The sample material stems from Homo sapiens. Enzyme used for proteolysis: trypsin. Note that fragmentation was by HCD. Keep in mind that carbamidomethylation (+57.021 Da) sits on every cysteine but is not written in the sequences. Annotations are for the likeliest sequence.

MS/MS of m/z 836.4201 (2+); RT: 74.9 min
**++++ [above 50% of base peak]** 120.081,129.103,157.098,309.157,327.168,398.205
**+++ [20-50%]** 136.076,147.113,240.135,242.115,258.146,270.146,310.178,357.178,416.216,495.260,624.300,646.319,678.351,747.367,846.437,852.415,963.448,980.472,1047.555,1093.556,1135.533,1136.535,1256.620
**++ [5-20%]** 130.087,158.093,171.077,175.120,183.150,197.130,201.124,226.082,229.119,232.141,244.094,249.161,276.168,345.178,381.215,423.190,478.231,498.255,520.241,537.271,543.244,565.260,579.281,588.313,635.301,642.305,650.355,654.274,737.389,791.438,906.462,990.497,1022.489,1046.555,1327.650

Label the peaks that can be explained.
129.103: a1+
130.087: y1-NH3+
136.076: Imm-Y
147.113: y1+
157.098: b1+
201.124: int DI-CO
229.119: int DI
240.135: b2-H2O+
244.094: int QD
258.146: b2+
310.178: y2+
327.168: b3-H2O+
345.178: b3+
357.178: int LQD
381.215: y3+
398.205: b4-H2O+
416.216: b4+
423.190: int TSAY
478.231: y4-NH3+
495.260: y4+
520.241: int YLQD
579.281: b5+
624.300: y5+
737.389: y6+
852.415: y7+
963.448: y8-NH3+
980.472: y8+
1093.556: y9+
1256.620: y10+
1327.650: y11+

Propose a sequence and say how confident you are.
1. [Carbamyl]-ITSAYLQDIENAYK, high

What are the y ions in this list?
y1, y2, y3, y4, y5, y6, y7, y8, y9, y10 and y11.